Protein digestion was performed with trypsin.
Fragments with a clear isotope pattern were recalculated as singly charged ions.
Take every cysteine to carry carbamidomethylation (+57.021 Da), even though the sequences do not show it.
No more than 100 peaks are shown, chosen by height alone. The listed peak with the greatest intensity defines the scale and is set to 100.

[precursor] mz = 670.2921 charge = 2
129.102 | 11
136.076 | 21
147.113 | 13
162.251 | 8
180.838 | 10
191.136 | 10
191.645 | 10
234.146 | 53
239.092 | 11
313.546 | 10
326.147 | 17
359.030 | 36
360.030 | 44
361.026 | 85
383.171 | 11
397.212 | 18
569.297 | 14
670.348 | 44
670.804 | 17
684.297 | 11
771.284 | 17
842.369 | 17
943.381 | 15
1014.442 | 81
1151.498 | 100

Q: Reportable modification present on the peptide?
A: No, there is none to report.

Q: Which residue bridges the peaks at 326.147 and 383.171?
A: Between the peaks lies a gap of 57.024, matching glycine (G), for which the residue mass is 57.021.

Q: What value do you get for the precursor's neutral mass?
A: The expression (m/z − 1.00728) × 2 evaluates to 1338.570 Da.

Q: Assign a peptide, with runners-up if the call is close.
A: STHGDSADATYSK
Match confidence: secure
Other contenders: none close

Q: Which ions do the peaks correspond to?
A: 129.102 = y1-H2O, 136.076 = imm(Y), 147.113 = y1, 234.146 = y2, 326.147 = b3, 383.171 = b4, 397.212 = y3, 569.297 = y5, 771.284 = b8, 943.381 = b10, 1014.442 = y10, 1151.498 = y11